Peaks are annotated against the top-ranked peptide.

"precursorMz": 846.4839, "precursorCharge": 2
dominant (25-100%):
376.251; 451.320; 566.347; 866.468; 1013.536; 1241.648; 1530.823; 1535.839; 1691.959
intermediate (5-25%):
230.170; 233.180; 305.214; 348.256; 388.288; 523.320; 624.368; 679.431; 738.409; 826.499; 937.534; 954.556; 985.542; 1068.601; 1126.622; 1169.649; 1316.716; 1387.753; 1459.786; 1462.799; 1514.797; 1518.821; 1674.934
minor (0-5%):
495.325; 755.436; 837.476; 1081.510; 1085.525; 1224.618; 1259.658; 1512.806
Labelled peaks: 1691.959 (precursor); 451.320 (y1); 376.251 (b1); 1013.536 (b6); 1241.648 (b8); 566.347 (y2); 866.468 (b5); 523.320 (b2); 826.499 (y4); 305.214 (whole tag); 1126.622 (b7); 679.431 (y3); 738.409 (b4); 1316.716 (y8); 624.368 (b3); 1169.649 (y7); 985.542 (a6); 1068.601 (y6); 348.256 (a1); 937.534 (y5-NH3); 954.556 (y5); 495.325 (a2); 1224.618 (b8-NH3); 837.476 (precursor-H2O 2+)
Top candidate: (tmtpro)-AFTNQFIDK(tmtpro) [99%]
Modifications: a TMTpro tag on the N-terminus and a TMTpro tag on K9 | Elemental formula: C66[13C]14H124N14[15N]4O21 | Theoretical neutral mass: 1690.9540 Da | Share of listed intensity explained: 65% | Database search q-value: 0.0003 | Species: Python bivittatus | Measured neutral mass: 1690.953 Da | Stretches of unproven order: none

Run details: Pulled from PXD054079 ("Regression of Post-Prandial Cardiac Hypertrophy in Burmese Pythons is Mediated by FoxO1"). The material is from Python bivittatus. Conditions of this sample: material: heart ventricle tissue; mixed: pooled feeding timepoints (TMT multiplex). Proteolysis was carried out with trypsin. Spectra were acquired on Q Exactive HF-X. Fragment m/z values are singly charged equivalents where a charge could be assigned, and as recorded otherwise.